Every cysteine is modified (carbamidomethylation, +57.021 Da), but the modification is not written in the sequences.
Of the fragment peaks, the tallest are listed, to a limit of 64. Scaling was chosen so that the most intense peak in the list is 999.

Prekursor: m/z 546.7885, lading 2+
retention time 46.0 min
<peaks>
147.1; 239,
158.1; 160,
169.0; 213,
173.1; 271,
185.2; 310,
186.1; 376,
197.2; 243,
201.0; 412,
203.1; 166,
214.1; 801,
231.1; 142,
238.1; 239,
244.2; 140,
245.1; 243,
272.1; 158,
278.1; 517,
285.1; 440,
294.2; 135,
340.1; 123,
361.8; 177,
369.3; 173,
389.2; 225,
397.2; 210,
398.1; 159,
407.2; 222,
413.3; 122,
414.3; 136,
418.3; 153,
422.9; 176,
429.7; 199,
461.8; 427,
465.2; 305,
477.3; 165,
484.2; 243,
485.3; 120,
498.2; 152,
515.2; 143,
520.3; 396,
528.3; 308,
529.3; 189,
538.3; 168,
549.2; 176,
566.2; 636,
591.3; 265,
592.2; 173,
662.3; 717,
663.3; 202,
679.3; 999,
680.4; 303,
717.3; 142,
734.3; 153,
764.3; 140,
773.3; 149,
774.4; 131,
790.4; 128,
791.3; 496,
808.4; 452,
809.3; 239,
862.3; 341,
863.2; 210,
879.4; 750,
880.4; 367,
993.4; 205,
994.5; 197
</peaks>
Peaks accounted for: {"147.1": "y1", "186.1": "a2", "214.1": "b2", "285.1": "b3", "294.2": "y2", "397.2": "b4-NH3", "465.2": "y4", "549.2": "y5-NH3", "566.2": "y5", "679.3": "y6", "680.4": "y6 M+1", "790.4": "y7-H2O", "808.4": "y7", "809.3": "y7 M+1", "879.4": "y8", "880.4": "y8 M+1", "993.4": "y9"}
Candidates:
1. VNAELTGNFK, 0.99
Modified residues: none; Elemental formula: C48H77N13O16; Theoretical neutral mass: 1091.5611 Da; Error: +1.2 ppm; Matched intensity: 39%; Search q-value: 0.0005; Source protein: Pyruvate, phosphate dikinase (ppdK, D6GPQ7); Protein positions: 512-521; Neutral mass: 1091.562 Da

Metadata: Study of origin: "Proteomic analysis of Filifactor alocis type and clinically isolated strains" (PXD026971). The analysed material came from Filifactor alocis. Experimental condition: material: cells; medium: fastidious anaerobe agar; time: 3 days; extract: tryptic digest (PreOmics iST). Protein cleavage by trypsin. Fragmentation by HCD; spectra measured on Orbitrap Fusion. Expect fragment mass errors of up to 0.5 m/z.